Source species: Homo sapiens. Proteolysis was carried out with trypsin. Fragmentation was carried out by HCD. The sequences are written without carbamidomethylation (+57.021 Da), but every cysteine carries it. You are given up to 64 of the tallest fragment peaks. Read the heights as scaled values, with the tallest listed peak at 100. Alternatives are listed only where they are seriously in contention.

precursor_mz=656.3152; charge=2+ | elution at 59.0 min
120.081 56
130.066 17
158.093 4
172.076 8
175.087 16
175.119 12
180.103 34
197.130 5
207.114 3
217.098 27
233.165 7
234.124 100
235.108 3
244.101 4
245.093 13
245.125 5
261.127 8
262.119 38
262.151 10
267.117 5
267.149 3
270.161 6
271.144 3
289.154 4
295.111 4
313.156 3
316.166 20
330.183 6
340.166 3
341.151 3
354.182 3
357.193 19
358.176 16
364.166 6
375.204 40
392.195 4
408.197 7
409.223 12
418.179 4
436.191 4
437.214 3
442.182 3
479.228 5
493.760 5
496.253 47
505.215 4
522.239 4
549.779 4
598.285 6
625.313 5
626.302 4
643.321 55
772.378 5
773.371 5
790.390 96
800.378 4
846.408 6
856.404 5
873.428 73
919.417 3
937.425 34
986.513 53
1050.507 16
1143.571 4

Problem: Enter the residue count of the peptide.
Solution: It has 10 residues.

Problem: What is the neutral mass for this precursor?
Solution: First m/z − 1.00728, then × 2: 1310.616 Da.

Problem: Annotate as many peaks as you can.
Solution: 120.081 (Imm-F), 158.093 (y1-NH3), 175.119 (y1), 207.114 (int. FS-CO), 217.098 (int. FS-H2O), 234.124 (a2), 235.108 (int. FS), 245.093 (b2-NH3), 245.125 (y2-NH3), 261.127 (int. LM[Oxidation]), 262.119 (b2), 262.151 (y2), 267.117 (int. M[Oxidation]F-CO), 295.111 (int. M[Oxidation]F), 313.156 (y5-H2O^2), 357.193 (b3-H2O), 358.176 (b3-NH3), 375.204 (b3), 392.195 (y3-NH3), 408.197 (int. FLM[Oxidation]), 409.223 (y3), 442.182 (int. M[Oxidation]FF), 479.228 (y4-NH3), 496.253 (y4), 505.215 (b4-NH3), 522.239 (b4), 625.313 (y5-H2O), 643.321 (y5), 772.378 (y6-H2O), 773.371 (y6-NH3), 790.390 (y6), 873.428 (y7-CH4SO), 919.417 (y7-H2O), 937.425 (y7), 986.513 (y8-CH4SO), 1050.507 (y8)

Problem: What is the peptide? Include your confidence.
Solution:
#1 NFLM[Oxidation]FFSFSR (0.99)